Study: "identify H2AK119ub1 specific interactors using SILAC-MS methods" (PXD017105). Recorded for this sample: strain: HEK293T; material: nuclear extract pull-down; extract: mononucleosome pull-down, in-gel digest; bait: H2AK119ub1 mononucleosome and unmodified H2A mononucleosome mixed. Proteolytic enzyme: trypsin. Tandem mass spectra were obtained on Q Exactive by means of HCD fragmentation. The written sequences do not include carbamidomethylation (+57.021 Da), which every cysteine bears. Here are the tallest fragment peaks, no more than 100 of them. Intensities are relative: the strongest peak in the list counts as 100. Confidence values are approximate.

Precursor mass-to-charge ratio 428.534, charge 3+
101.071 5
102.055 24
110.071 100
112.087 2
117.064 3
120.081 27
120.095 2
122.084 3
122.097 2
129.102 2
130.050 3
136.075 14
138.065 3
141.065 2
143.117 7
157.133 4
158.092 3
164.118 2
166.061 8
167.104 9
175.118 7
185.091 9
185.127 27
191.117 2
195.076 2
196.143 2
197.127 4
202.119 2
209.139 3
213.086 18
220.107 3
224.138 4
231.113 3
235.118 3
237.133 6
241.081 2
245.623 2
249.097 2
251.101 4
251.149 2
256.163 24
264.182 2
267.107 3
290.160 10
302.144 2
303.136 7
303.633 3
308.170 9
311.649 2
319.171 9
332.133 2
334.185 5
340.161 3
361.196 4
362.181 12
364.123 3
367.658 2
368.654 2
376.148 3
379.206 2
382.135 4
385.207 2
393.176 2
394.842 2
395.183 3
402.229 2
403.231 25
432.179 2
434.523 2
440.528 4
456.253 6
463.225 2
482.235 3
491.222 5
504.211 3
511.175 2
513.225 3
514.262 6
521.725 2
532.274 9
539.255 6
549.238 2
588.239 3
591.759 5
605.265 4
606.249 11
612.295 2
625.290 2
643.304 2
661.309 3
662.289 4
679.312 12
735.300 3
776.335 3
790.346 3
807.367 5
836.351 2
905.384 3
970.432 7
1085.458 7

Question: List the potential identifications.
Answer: QLHEDEEFAR[Label:13C(6)15N(4)]
How sure: 99%

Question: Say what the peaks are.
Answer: 185.127: y1, 256.163: y2, 403.231: y3, 202.119: y3++, 532.274: y4, 661.309: y5, 776.335: y6, 905.384: y7, 521.725: y8++, 379.206: b3, 514.262: y4-H2O, 643.304: y5-H2O, 224.138: b2-H2O, 361.196: b3-H2O, 362.181: b3-NH3, 491.222: b4-NH3, 245.623: b4-H2O++, 605.265: b5-H2O, 606.249: b5-NH3, 303.136: b5-H2O++, 367.658: b6-H2O++, 432.179: b7-H2O++, 101.071: a1, 249.097: internal-HE-H2O, 251.149: internal-LH, 267.107: internal-HE, 364.123: internal-HED-H2O, 382.135: internal-HED, 511.175: internal-HEDE, 102.055: imm E, 110.071: imm H, 120.081: imm F

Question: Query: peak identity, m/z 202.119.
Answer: Ion: y3++. m/z: 202.119. Corresponds to the last 3 residues (FAR), charge 2+.

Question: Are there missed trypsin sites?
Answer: Zero missed sites.

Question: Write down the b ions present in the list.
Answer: b3.